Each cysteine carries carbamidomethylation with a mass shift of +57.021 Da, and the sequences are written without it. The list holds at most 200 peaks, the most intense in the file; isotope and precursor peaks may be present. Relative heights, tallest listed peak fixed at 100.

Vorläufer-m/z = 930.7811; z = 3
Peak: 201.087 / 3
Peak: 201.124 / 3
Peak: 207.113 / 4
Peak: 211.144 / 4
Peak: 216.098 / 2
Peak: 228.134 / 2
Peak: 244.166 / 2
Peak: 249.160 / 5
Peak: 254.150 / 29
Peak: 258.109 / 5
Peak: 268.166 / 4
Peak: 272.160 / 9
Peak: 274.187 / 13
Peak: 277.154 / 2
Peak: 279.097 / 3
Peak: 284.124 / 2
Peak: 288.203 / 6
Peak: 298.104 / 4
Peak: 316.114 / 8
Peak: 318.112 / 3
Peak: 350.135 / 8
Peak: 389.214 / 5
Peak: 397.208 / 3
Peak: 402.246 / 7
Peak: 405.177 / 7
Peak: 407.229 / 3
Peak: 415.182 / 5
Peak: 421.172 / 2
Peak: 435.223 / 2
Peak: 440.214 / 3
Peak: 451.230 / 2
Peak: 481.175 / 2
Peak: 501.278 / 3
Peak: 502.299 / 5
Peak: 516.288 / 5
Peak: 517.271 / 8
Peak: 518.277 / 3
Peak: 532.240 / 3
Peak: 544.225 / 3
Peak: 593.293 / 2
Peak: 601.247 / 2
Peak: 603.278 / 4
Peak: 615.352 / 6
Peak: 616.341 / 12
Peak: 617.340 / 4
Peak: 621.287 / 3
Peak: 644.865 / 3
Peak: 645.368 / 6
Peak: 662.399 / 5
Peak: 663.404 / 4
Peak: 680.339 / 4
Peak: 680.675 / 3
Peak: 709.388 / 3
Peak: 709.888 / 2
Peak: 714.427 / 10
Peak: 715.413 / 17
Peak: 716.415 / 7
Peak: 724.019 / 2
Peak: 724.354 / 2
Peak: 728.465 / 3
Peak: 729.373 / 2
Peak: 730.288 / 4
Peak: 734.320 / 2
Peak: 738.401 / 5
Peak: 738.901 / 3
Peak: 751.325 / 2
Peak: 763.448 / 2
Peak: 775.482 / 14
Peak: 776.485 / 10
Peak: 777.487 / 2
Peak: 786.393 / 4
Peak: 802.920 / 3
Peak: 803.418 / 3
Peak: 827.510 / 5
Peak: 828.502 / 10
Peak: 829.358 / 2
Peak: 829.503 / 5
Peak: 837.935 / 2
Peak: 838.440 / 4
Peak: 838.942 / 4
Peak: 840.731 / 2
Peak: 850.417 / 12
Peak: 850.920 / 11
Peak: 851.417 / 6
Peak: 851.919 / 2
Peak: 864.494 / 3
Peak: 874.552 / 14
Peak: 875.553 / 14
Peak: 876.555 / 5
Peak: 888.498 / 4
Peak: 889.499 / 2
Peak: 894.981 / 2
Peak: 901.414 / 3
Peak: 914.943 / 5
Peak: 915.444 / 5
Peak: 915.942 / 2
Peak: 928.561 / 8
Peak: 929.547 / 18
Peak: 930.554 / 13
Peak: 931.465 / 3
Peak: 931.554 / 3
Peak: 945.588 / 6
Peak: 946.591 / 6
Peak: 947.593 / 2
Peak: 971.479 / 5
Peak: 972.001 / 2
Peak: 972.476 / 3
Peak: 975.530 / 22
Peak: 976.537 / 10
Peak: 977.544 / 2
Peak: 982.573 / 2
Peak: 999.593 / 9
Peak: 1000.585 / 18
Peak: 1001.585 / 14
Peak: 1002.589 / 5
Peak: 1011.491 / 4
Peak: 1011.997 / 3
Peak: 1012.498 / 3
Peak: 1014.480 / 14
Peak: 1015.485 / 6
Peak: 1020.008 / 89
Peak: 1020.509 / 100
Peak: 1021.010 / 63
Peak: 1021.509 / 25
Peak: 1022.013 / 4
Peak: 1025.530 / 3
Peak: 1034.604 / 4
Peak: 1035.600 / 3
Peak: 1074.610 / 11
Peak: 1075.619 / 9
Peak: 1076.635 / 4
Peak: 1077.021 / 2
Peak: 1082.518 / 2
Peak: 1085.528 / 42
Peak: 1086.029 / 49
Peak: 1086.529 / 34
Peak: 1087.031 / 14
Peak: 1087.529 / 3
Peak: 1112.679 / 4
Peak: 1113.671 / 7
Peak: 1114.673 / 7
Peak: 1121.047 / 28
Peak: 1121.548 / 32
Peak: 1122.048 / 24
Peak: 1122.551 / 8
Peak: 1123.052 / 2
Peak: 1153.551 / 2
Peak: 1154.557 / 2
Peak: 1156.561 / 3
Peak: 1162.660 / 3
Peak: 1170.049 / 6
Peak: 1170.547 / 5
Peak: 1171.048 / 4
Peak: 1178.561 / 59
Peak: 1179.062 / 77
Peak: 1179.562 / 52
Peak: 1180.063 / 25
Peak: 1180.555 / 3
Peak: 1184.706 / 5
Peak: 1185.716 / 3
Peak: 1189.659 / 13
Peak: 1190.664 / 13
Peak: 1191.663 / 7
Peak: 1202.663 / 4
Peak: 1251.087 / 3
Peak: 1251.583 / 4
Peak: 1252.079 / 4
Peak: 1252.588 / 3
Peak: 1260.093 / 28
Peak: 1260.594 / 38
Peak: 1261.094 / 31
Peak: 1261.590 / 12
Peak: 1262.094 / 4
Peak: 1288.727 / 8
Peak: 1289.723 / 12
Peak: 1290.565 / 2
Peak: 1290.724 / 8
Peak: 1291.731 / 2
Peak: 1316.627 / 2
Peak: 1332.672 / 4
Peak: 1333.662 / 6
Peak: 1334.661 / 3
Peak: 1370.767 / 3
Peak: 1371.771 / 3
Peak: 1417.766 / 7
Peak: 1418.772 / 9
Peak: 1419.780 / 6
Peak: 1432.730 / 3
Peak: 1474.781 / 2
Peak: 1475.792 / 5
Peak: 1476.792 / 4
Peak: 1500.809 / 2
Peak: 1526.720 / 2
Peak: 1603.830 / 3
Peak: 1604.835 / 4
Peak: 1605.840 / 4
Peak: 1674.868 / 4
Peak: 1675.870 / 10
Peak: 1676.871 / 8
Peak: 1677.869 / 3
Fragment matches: 201.124 = int(SI), 211.144 = int(PL), 244.166 = a3, 249.160 = int(IY-CO), 254.150 = b3-H2O, 272.160 = b3, 277.154 = int(IY), 279.097 = int(YN[Deamidated]), 318.112 = int(N[Deamidated]AM), 350.135 = int(YN[Deamidated]A), 397.208 = int(PLEG), 407.229 = a4, 435.223 = b4, 451.230 = y3, 481.175 = int(YN[Deamidated]AM), 532.240 = b5-H2O, 593.293 = a6, 603.278 = b6-H2O, 621.287 = b6, 734.320 = b7-H2O, 850.417 = y14^2, 850.920 = y14^2 M+1, 851.417 = y14^2 M+2, 851.919 = y14^2 M+3, 914.943 = y15^2, 915.444 = y15^2 M+1, 915.942 = y15^2 M+2, 971.479 = y16^2, 1011.491 = y17-NH3^2, 1011.997 = y17-NH3^2 M+1, 1012.498 = y17-NH3^2 M+2, 1014.480 = y7, 1015.485 = y7 M+1, 1020.008 = y17^2, 1020.509 = y17^2 M+1, 1021.010 = y17^2 M+2, 1021.509 = y17^2 M+3, 1077.021 = y18-NH3^2, 1085.528 = y18^2, 1086.029 = y18^2 M+1, 1086.529 = y18^2 M+2, 1087.031 = y18^2 M+3, 1121.047 = y19^2, 1121.548 = y19^2 M+1, 1122.048 = y19^2 M+2, 1122.551 = y19^2 M+3, 1170.049 = y20-NH3^2, 1170.547 = y20-NH3^2 M+1, 1171.048 = y20-NH3^2 M+2, 1178.561 = y20^2, 1179.062 = y20^2 M+1, 1179.562 = y20^2 M+2, 1180.063 = y20^2 M+3, 1251.087 = y21-H2O^2, 1251.583 = y21-NH3^2, 1252.079 = y21-NH3^2 M+1, 1252.588 = y21-NH3^2 M+2, 1260.093 = y21^2, 1260.594 = y21^2 M+1, 1261.094 = y21^2 M+2, 1261.590 = y21^2 M+3, 1316.627 = y22^2, 1526.720 = y12-NH3
Assignment: ASIYN[Deamidated]AMPLEGVMALVDFMREFER
Confidence: 90%
Runners-up: none
Modified residues: deamidation on N5; Elemental formula: C124H192N30O37S3; Calculated mass: 2789.3227 Da; Matched intensity: 59%; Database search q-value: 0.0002; Protein's organism: Cupriavidus necator; Precursor neutral mass: 2789.321 Da; Order not fixed by the main ion series: A1-S2, G11-D17, F18-E21, F22-R24

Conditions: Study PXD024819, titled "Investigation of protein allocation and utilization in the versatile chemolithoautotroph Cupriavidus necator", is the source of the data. The sample is from Cupriavidus necator H16. Experimental condition: strain: H16 (DSM 428); genome: GCA_000009285.2; material: whole cells; setting: chemostat steady state; medium: minimal medium, ammonium limitation (fructose carbon source); dilution rate: 0.20 per hour. Digested with trypsin. Instrument used: Q Exactive HF. Fragmentation used: HCD.